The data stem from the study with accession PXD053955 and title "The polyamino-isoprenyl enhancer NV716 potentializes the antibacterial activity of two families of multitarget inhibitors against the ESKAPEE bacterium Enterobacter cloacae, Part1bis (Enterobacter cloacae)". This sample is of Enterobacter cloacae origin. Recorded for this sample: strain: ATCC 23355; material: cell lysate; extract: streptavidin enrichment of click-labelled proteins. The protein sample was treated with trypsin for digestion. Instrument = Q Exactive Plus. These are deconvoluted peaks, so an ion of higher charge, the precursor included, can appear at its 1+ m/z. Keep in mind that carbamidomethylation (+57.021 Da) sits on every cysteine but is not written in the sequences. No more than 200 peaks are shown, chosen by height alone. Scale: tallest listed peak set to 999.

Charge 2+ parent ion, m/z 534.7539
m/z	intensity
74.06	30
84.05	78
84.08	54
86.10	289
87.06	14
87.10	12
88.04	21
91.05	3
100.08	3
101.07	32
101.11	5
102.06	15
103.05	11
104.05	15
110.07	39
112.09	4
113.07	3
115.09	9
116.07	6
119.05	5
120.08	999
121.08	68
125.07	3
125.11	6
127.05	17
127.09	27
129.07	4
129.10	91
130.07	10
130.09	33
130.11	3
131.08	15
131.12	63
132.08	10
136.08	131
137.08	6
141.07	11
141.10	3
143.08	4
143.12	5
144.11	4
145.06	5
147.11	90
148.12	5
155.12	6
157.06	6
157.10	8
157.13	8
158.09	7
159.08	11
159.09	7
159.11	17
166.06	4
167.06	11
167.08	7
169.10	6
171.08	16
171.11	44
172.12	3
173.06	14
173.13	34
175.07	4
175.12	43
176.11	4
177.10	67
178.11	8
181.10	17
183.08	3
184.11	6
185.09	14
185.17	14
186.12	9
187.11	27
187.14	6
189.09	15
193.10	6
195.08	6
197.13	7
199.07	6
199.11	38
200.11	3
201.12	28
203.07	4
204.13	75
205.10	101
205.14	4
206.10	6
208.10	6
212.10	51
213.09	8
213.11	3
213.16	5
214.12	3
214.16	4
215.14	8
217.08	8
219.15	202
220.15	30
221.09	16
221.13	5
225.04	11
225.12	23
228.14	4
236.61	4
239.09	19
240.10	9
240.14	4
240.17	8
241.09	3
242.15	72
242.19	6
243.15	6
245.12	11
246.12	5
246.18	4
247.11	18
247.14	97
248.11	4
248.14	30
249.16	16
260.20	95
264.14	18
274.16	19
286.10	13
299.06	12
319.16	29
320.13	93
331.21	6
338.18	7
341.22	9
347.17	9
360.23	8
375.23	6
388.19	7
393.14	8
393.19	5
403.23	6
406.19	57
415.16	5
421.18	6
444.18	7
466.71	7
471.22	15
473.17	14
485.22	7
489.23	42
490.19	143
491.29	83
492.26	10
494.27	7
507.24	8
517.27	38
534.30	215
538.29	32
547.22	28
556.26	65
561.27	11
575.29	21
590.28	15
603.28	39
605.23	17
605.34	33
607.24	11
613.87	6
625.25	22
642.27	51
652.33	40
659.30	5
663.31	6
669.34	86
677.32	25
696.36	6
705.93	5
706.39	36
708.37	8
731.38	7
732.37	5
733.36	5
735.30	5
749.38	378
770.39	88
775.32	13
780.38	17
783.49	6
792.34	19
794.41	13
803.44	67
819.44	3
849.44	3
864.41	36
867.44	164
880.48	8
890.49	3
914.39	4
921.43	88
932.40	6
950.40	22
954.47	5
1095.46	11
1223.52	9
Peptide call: FGDPNYDIK
Probability correct: 99%
Mods: none; Formula: C49H69N11O16; Error: +0.8 ppm; Share of listed intensity explained: 49%; Bond coverage: 7 of 8; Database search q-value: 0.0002; Neutral mass: 1067.493 Da
Peaks accounted for:
mz,ion
84.08,Imm-K-NH3
86.10,Imm-L/I
87.06,Imm-N
87.10,Imm-L/I M+1
88.04,Imm-D
101.11,Imm-K
120.08,Imm-F
121.08,Imm-F M+1
129.10,y1-H2O
130.09,y1-NH3
130.11,y1-H2O M+1
136.08,Imm-Y
137.08,Imm-Y M+1
145.06,internal-GD-CO
147.11,y1
148.12,y1 M+1
173.06,internal-GD
177.10,a2
178.11,a2 M+1
184.11,internal-PN-CO
185.09,internal-DP-CO
205.10,b2
206.10,b2 M+1
212.10,internal-PN
213.09,internal-DP
213.11,internal-PN M+1
242.19,y2-H2O
260.20,y2
320.13,b3
393.14,internal-NYD
490.19,internal-DPNY
538.29,y4
603.28,internal-PNYDI
652.33,y5
731.38,y6-H2O
749.38,y6
864.41,y7
921.43,y8